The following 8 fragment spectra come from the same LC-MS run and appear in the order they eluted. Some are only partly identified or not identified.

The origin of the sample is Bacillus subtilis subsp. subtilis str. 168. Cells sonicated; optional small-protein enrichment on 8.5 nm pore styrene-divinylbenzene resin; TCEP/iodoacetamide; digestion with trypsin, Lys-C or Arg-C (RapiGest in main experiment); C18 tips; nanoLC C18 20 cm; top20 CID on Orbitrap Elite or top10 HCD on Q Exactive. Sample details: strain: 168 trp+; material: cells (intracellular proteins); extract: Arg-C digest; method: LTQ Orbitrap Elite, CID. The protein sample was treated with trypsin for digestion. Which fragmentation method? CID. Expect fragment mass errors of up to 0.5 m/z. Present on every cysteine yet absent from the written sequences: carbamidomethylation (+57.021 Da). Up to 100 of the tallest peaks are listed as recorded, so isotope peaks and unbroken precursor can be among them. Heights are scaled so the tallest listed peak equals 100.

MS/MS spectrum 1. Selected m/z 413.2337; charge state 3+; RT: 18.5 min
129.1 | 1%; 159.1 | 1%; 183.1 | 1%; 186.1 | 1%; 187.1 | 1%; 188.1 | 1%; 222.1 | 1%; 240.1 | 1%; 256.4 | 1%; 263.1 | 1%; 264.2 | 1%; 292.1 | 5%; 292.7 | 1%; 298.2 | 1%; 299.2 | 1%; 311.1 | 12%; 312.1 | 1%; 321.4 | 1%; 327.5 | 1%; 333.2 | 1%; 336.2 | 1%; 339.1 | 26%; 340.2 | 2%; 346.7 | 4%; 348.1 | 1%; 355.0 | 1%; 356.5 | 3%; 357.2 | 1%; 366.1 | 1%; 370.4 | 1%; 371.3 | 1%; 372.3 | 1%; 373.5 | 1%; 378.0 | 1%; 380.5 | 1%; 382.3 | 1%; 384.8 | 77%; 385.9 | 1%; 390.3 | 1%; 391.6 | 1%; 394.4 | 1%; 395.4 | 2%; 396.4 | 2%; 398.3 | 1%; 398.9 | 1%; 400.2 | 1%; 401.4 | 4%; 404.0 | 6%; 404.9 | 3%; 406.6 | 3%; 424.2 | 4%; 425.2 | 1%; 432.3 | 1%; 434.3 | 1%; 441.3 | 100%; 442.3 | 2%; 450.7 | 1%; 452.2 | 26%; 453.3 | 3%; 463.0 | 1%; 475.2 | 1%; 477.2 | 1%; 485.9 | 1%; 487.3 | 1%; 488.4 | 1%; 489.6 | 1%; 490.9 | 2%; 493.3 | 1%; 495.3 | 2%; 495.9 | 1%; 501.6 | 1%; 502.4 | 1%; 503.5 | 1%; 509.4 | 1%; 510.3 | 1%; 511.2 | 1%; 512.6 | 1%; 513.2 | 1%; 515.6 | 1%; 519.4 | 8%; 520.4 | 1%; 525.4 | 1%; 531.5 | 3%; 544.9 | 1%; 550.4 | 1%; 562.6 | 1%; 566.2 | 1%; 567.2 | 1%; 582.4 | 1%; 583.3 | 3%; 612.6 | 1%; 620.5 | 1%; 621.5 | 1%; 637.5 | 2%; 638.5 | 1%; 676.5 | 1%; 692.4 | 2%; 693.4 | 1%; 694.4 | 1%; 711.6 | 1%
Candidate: EAGVIGKPDPVR
Confidence: very strong
Bond coverage: 6 of 11
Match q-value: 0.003
From protein: Acetyl-coenzyme A synthetase (acsA, P39062)
Fragment matches:
* 292.1 = y5++
* 339.1 = b4-H2O
* 346.7 = y10+++
* 356.5 = y6++
* 384.8 = y7++
* 441.3 = y8++
* 452.2 = b5-H2O
* 453.3 = b5-H2O isotope
* 490.9 = y9++
* 519.4 = y10++
* 583.3 = y5
* 637.5 = b7-H2O
* 638.5 = b7-H2O isotope

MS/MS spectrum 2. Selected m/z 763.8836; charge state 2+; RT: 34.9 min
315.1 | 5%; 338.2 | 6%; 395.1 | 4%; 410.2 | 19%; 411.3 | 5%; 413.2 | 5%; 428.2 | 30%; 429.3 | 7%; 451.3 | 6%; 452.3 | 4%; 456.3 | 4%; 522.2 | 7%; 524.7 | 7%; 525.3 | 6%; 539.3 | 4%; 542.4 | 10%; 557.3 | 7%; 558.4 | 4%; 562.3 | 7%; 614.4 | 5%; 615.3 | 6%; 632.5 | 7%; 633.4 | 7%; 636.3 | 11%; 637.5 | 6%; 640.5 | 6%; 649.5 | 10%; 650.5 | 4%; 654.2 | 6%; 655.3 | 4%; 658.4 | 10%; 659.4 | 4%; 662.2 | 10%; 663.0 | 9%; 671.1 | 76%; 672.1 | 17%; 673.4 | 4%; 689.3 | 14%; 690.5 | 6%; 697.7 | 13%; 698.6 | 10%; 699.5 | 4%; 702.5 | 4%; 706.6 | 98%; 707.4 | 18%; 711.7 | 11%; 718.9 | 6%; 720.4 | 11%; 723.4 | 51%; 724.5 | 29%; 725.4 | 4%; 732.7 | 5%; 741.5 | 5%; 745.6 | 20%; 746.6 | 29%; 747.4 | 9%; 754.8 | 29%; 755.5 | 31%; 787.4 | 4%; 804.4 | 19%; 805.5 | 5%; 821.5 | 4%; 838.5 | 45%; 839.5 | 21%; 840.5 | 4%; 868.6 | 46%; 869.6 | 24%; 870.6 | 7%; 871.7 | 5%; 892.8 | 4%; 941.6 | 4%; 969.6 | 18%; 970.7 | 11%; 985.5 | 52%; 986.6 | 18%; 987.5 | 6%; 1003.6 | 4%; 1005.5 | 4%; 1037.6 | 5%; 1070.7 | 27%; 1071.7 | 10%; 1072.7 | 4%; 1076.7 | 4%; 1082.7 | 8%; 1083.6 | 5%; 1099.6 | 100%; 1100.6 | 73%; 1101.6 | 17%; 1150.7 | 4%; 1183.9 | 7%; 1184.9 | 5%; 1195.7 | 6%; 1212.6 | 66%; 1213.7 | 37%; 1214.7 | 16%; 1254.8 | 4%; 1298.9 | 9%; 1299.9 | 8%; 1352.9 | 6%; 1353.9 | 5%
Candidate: DAKLNFDSNALYR
Confidence: very strong
Bond coverage: 11 of 12
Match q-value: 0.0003
From protein: Succinate--CoA ligase [ADP-forming] subunit beta (sucC, P80886)
Fragment matches:
* 338.2 = y2
* 410.2 = b4-H2O
* 428.2 = b4
* 429.3 = b4 isotope
* 451.3 = y3
* 525.3 = b5-NH3
* 542.4 = b5
* 636.3 = y5
* 637.5 = y5 isotope
* 671.1 = y11++
* 689.3 = b6
* 690.5 = b6 isotope
* 706.6 = y12++
* 723.4 = y6
* 724.5 = y6 isotope
* 754.8 = p-H2O++
* 787.4 = b7-NH3
* 804.4 = b7
* 805.5 = b7 isotope
* 838.5 = y7
* 839.5 = y7 isotope
* 985.5 = y8
* 986.6 = y8 isotope
* 1005.5 = b9
* 1099.6 = y9
* 1100.6 = y9 isotope
* 1195.7 = y10-NH3
* 1212.6 = y10
* 1213.7 = y10 isotope

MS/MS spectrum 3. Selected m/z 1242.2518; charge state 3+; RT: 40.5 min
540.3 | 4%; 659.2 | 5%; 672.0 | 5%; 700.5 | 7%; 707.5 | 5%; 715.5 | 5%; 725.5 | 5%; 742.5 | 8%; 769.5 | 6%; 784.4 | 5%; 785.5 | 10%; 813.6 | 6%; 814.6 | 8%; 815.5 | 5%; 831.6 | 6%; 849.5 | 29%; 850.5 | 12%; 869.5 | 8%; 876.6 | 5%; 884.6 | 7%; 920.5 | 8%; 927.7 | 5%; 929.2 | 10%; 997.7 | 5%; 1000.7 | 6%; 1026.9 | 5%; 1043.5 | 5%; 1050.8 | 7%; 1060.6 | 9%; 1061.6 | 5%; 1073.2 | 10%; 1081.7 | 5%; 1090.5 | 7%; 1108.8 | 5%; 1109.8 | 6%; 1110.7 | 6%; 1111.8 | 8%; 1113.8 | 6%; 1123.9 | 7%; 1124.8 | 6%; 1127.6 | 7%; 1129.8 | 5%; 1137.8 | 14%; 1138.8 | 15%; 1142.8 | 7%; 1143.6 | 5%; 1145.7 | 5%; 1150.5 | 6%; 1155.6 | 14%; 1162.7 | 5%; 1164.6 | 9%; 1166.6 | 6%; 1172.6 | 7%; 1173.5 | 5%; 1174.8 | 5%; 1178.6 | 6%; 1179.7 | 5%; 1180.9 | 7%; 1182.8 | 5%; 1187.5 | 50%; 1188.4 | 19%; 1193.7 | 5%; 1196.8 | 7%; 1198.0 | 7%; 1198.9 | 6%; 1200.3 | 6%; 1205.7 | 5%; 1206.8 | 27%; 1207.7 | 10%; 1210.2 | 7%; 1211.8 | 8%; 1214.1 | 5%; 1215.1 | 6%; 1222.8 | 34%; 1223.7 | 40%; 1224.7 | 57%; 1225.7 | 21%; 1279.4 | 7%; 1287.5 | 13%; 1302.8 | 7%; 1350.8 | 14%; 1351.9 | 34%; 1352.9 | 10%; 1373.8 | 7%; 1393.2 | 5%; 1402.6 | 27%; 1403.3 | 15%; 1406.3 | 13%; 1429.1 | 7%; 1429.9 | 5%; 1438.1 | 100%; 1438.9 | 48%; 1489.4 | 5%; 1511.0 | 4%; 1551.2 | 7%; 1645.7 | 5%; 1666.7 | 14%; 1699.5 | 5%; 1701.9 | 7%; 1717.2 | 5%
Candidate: LLTSKM[Oxidation]ADAILEAKQ[Deamidated]GEEEAEVAEETAPETETTTA via the M+1 peak
Confidence: strong
Bond coverage: 13 of 34
From protein: Small ribosomal subunit protein uS2 (rpsB, P21464)
Fragment matches:
* 849.5 = y8
* 850.5 = y8 isotope
* 876.6 = b8
* 920.5 = y9
* 1043.5 = b10-NH3
* 1060.6 = b10
* 1061.6 = b10 isotope
* 1137.8 = b21++
* 1150.5 = y11
* 1155.6 = b11-H2O
* 1187.5 = b22++
* 1211.8 = y23++
* 1222.8 = b23++
* 1287.5 = b24++
* 1302.8 = b12
* 1350.8 = y13
* 1351.9 = b25++
* 1373.8 = b13
* 1402.6 = b26++
* 1438.1 = b27++
* 1551.2 = b29++
* 1666.7 = b31++

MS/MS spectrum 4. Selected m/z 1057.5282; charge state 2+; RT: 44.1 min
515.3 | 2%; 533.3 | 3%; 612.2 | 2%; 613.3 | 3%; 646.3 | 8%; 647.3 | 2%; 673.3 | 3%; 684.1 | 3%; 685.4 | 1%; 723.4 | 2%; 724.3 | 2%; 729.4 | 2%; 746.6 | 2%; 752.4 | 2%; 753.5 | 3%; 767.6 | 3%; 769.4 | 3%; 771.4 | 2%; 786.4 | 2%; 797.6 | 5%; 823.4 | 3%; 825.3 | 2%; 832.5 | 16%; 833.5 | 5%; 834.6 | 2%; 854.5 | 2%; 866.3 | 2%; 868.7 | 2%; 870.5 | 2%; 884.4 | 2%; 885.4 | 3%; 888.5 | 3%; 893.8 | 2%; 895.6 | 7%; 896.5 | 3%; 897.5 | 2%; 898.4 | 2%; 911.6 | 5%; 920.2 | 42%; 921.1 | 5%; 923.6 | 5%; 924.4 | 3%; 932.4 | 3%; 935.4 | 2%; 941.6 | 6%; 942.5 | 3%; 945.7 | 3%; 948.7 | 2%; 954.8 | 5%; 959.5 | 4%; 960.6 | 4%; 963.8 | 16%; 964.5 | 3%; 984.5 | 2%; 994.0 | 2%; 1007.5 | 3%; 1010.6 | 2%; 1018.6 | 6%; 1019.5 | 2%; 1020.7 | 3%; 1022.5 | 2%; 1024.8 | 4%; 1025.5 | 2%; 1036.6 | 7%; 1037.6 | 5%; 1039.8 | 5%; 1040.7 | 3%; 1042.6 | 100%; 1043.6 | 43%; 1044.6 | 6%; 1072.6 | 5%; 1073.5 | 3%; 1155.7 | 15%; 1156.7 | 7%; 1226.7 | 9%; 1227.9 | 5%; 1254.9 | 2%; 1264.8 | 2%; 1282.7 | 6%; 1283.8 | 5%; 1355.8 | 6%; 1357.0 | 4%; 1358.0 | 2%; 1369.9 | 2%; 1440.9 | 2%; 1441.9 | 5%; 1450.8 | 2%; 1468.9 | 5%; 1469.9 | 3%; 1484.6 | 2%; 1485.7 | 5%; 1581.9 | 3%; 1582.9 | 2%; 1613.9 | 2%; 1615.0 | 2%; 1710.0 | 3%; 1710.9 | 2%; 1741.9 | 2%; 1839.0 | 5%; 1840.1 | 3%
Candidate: TSSPQQ[Deamidated]EEALPISVLQEKE
Confidence: moderate
Could also be: TSSPQ[Deamidated]QEEALPISVLQEKE - very weak
The peaks do not settle the modification site.
From protein: Uncharacterized protein YfhH (yfhH, O31576)
Fragment matches (first sequence):
* 533.3 = y4
* 613.3 = b6-NH3
* 646.3 = y5
* 647.3 = y5 isotope
* 832.5 = y7
* 833.5 = y7 isotope
* 870.5 = b8-H2O
* 888.5 = b8
* 920.2 = y16++
* 945.7 = y8
* 959.5 = b9
* 963.8 = y17++
* 1042.6 = y9
* 1043.6 = y9 isotope
* 1072.6 = b10
* 1073.5 = b10 isotope
* 1155.7 = y10
* 1156.7 = y10 isotope
* 1226.7 = y11
* 1227.9 = y11 isotope
* 1282.7 = b12
* 1283.8 = b12 isotope
* 1355.8 = y12
* 1357.0 = y12 isotope
* 1450.8 = b14-H2O
* 1468.9 = b14
* 1469.9 = b14 isotope
* 1581.9 = b15
* 1582.9 = b15 isotope
* 1710.0 = b16
* 1710.9 = b16 isotope
* 1741.9 = y15

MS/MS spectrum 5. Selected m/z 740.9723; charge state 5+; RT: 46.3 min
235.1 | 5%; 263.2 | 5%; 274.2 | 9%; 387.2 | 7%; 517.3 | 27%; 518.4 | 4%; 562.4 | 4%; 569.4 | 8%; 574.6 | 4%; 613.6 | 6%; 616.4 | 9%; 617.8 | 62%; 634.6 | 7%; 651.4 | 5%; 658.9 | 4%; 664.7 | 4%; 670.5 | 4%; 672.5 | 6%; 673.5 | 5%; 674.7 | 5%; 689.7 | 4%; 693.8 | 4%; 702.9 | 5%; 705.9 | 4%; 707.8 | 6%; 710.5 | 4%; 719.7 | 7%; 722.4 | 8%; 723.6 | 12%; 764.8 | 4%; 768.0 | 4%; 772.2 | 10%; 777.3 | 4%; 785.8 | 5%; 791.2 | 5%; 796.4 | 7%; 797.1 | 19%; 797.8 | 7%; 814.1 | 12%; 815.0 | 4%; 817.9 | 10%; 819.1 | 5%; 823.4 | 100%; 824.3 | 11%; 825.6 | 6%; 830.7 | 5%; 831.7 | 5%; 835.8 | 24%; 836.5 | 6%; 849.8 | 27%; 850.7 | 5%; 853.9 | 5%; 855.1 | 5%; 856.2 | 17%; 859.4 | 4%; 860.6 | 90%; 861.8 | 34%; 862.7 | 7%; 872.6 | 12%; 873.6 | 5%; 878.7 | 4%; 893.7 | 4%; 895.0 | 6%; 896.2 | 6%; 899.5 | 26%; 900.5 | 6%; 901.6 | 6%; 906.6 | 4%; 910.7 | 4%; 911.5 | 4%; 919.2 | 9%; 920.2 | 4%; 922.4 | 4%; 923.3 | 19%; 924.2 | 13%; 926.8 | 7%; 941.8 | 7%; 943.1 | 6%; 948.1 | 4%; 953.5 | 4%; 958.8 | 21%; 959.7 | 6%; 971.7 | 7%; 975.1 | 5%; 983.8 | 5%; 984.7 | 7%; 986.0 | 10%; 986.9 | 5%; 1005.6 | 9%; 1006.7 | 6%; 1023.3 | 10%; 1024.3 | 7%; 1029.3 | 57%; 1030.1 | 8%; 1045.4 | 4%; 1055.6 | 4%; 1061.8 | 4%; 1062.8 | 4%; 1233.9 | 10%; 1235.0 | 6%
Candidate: VYVSLKESVLDPQGSAVQ[Deamidated]HALHSMTYNEVQDVR
Confidence: very weak
Could also be: VYVSLKESVLDPQ[Deamidated]GSAVQHALHSMTYNEVQDVR - very weak; VYVSLKESVLDPQGSAVQHALHSMTYNEVQDVR via the M+1 peak - very weak; VYVSLKESVLDPQGSAVQHALHSMTYN[Deamidated]EVQDVR - very weak
Fragment matches (first sequence):
* 263.2 = b2
* 274.2 = y2
* 517.3 = y4
* 518.4 = y4 isotope
* 616.4 = y5
* 617.8 = b11++
* 672.5 = b6-H2O
* 823.4 = y22+++
* 859.4 = y7
* 899.5 = y24+++
* 906.6 = b8
* 1029.3 = b28+++

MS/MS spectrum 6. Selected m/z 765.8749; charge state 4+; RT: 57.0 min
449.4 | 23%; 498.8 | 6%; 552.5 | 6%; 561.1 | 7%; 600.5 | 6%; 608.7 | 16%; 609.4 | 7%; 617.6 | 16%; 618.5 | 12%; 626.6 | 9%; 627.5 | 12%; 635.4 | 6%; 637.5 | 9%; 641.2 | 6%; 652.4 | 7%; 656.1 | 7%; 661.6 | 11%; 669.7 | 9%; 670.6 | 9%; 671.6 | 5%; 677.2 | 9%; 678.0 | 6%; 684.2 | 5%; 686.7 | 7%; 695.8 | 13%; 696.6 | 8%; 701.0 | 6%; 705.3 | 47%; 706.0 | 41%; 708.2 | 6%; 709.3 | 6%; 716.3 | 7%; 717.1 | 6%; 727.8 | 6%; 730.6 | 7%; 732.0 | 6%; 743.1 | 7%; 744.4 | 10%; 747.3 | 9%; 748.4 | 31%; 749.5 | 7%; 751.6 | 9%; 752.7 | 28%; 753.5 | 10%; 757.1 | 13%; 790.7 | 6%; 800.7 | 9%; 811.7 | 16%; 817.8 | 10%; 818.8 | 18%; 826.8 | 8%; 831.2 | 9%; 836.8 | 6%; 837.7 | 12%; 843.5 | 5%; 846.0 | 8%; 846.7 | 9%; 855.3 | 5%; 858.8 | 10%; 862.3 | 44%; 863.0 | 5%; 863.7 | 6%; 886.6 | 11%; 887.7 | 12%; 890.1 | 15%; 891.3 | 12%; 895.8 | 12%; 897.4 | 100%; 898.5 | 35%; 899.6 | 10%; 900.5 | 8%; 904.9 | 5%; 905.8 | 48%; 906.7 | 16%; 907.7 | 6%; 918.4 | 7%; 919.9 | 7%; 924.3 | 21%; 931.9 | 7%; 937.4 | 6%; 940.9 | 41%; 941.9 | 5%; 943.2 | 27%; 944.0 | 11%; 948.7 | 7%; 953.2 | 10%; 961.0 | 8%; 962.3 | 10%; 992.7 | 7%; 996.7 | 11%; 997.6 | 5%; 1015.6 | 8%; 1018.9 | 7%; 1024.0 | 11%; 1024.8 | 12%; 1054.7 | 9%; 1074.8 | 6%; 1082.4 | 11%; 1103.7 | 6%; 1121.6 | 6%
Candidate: QLMDEYEKTLSSIIGVQ[Deamidated]QVPEEETHR
Confidence: weak
Could also be: QLMDEYEKTLSSIIGVQQ[Deamidated]VPEEETHR - weak
The peaks do not settle the modification site.
From protein: UTP--glucose-1-phosphate uridylyltransferase (gtaB, Q05852)
Fragment matches (first sequence):
* 449.4 = y7++
* 626.6 = b10++
* 627.5 = y10++
* 705.3 = y12++
* 818.8 = y14++
* 862.3 = y15++
* 897.4 = y7
* 898.5 = y7 isotope
* 905.8 = y16++
* 940.9 = y24+++
* 962.3 = y17++

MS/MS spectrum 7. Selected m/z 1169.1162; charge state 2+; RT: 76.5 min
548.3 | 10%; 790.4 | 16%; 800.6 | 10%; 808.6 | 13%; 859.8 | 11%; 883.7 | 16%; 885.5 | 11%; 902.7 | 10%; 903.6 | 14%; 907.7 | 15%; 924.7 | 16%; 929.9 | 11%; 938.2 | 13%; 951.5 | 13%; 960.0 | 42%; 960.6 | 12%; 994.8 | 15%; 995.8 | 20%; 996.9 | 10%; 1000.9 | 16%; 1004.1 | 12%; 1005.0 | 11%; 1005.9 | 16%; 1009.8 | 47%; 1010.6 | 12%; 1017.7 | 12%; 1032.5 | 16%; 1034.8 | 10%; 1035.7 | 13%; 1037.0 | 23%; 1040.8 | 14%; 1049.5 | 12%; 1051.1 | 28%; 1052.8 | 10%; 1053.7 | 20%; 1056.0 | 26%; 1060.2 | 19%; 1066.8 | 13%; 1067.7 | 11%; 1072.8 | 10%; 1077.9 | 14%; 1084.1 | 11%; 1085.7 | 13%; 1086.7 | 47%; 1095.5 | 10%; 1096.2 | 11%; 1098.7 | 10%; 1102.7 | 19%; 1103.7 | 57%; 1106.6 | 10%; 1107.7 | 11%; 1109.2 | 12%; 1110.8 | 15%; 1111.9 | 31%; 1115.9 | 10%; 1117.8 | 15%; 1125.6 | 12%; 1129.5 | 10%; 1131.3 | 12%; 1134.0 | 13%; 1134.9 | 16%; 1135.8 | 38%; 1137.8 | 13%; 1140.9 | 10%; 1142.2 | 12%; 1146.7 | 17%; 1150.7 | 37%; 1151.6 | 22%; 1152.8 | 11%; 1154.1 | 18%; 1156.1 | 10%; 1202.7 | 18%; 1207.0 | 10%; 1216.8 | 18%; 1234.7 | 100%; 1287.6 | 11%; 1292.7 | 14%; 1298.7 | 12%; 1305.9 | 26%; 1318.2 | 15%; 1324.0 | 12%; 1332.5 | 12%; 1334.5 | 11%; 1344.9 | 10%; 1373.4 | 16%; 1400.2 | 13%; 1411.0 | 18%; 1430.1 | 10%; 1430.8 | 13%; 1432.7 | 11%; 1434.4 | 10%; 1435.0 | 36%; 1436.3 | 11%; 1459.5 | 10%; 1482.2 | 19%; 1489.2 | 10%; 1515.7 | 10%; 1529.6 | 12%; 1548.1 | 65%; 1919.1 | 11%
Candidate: VPTPNVSLVDLVAELNQEVTAE
Confidence: strong
Bond coverage: 9 of 21
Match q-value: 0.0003
From protein: Glyceraldehyde-3-phosphate dehydrogenase 1 (gapA, P09124)
Fragment matches:
* 548.3 = y5
* 790.4 = y7
* 808.6 = b8
* 903.6 = y8
* 907.7 = b9
* 994.8 = a10
* 1032.5 = y9
* 1085.7 = y10-H2O
* 1086.7 = y10-NH3
* 1103.7 = y10
* 1117.8 = b11-H2O
* 1135.8 = b11
* 1202.7 = y11
* 1234.7 = b12
* 1305.9 = b13
* 1430.8 = y13
* 1435.0 = b14
* 1548.1 = b15
* 1919.1 = b18

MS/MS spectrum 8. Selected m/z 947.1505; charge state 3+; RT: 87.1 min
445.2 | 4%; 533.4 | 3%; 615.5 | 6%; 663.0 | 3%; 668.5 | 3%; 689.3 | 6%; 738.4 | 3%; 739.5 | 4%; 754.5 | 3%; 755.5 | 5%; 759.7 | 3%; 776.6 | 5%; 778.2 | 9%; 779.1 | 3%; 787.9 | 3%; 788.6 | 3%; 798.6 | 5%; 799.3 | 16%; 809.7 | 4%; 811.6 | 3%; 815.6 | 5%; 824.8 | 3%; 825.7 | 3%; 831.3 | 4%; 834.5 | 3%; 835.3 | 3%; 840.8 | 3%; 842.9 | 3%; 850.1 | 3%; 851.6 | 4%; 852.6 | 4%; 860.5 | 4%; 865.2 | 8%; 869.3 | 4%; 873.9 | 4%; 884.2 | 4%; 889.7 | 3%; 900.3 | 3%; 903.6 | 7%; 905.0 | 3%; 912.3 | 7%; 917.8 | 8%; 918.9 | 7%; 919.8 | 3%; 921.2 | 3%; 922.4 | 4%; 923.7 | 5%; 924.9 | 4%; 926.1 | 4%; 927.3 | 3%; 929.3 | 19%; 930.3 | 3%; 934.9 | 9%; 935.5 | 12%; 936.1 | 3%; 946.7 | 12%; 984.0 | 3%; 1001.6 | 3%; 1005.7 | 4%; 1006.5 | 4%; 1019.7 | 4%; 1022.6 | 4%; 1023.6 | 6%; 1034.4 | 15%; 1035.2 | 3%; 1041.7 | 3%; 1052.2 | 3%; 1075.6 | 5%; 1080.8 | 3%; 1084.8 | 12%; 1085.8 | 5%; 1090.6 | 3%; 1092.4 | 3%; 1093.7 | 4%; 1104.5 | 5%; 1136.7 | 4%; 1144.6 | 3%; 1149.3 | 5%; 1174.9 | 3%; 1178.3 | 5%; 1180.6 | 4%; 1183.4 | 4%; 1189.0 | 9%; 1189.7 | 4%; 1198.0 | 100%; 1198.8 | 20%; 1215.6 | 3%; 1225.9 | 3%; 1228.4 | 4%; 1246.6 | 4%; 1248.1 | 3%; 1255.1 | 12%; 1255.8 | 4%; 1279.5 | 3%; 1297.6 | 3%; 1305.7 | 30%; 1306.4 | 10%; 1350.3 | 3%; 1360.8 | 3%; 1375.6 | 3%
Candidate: TQTNPETGQ[Deamidated]TIISGMGELHLDIIVDR
Confidence: very weak
Fragment matches:
* 445.2 = b4
* 615.5 = y5
* 778.2 = y14++
* 799.3 = y22+++
* 1034.4 = y19++
* 1084.8 = y20++
* 1093.7 = y9
* 1189.0 = y22-H2O++
* 1198.0 = y22++
* 1255.1 = y23++
* 1305.7 = y24++